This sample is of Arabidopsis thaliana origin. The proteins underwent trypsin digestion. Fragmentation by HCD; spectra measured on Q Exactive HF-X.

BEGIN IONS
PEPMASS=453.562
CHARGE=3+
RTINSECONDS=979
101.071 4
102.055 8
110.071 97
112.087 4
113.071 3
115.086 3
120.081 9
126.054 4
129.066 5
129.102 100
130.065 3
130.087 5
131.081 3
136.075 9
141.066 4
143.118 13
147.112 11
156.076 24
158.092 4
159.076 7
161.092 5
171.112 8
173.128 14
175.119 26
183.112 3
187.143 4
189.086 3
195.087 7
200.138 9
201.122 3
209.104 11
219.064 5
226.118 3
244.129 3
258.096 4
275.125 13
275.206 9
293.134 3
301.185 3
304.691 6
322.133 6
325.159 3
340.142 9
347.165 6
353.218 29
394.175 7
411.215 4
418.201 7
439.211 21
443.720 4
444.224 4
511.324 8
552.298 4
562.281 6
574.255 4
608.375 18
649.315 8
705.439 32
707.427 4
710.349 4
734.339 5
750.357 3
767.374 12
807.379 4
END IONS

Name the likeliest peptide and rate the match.
HAMVLGTSGDDKK
Confidence: confident, 99%

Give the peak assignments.
y1	147.112
y2	275.206
y5	562.281
y6	649.315
y6^2+	325.159
y7	750.357
y8	807.379
b2	209.104
b3	340.142
b4	439.211
b5	552.298
y1-18	129.102
y1-17	130.087
y4-18^2+	244.129
b3-18	322.133
a4	411.215
imm H	110.071

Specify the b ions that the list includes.
b2, b3, b4 and b5.